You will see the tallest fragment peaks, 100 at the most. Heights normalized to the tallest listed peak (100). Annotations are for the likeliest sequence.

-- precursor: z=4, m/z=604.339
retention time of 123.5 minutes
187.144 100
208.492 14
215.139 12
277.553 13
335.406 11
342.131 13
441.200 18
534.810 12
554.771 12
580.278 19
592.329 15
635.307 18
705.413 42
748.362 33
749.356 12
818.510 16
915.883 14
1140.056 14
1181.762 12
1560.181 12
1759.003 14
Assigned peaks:
  592.33 y5+
  705.41 y6+ +L
  818.51 y7+ +I
  215.14 b2+ +TL
  187.14 a2+
  342.13 internal-PDE
  441.20 internal-PDEV
Best match: TLPDEVLTKEVEELILTESKK
Confidence in the match: 60%
Other candidates: something unlisted, probability 40%

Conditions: Sample: Mus musculus. Cleavage enzyme: trypsin. These are HCD spectra acquired on Orbitrap Exploris 480.